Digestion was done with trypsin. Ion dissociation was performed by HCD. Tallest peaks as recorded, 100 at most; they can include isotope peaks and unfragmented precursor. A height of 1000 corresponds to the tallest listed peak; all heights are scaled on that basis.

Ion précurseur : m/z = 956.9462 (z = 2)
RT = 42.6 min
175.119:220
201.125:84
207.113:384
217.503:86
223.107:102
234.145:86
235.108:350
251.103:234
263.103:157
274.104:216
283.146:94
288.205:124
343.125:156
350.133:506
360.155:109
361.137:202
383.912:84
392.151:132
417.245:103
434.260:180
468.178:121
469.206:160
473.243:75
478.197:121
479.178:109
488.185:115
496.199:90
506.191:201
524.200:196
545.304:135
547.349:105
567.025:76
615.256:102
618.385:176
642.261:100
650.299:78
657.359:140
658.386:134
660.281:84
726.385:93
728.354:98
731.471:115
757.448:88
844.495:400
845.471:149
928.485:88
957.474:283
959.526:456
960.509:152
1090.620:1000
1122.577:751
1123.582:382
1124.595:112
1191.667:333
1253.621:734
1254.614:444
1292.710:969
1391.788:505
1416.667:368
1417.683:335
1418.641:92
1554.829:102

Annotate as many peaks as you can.
* 175.119 = y1
* 288.205 = y2
* 417.245 = y3
* 545.304 = y4
* 658.386 = y5
* 757.448 = y6
* 844.495 = y7
* 959.526 = y8
* 1122.577 = y9
* 1253.621 = y10
* 1416.667 = y11
* 235.108 = b2
* 350.133 = b3
* 642.261 = b5-H2O
* 207.113 = a2
* 1123.582 = y9 isotope
* 1124.595 = y9 2nd isotope
* 1254.614 = y10 isotope

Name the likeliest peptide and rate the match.
SFDFYMYDSVIQEIR, 99%